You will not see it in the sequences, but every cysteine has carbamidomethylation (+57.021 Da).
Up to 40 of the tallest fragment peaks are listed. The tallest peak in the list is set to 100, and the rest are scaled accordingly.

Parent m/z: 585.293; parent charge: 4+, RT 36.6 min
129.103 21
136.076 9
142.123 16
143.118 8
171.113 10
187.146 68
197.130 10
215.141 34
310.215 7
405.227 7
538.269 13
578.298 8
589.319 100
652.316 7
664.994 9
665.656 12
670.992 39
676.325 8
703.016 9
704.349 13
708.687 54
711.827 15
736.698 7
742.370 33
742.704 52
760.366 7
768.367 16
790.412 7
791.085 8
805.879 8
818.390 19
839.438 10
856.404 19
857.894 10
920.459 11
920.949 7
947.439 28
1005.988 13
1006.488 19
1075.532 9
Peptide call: ITIGNKTCVFEKENDPSVMR [99%]
Chemical formula: C99H164N28O33S2
Intensity explained: 76%
Bonds covered: 12 of 19
From protein: Acetyl-CoA carboxylase 1 (ACACA, Q13085)
Species: Homo sapiens
Measured neutral mass: 2337.143 Da
Order taken from the database: G4-N5, C8-V9, F10-E11, P16-R20
Fragment assignments:
589.319 → y5
187.146 → a2
708.687 → y18^3+
742.704 → y19^3+ isotope
670.992 → y17^3+
215.141 → b2
742.370 → y19^3+
947.439 → y8
1006.488 → y17^2+ isotope
856.404 → y14^2+
818.390 → y7
538.269 → y9^2+
1005.988 → y17^2+
704.349 → y6
920.459 → y15^2+
171.113 → IG internal
197.130 → b2-H2O
1075.532 → y9
805.879 → y13^2+
676.325 → y11^2+
143.118 → IG-CO internal
310.215 → b3-H2O

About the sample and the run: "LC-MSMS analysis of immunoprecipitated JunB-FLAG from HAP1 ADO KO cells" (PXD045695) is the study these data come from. The sample under study is from Homo sapiens. Sample details: strain: HAP1; material: cells; genotype: ADO knockout, transfected with JUNB-FLAG plasmid; health: chronic myelogenous leukemia derived cell line; treatment: non-targeting control siRNA; dose: 25 nM siRNA; medium: IMDM; extract: JUNB-FLAG immunoprecipitation (Flag-Trap), Arg-C digest. Peptides were fragmented with HCD and the spectra were recorded on Orbitrap Eclipse.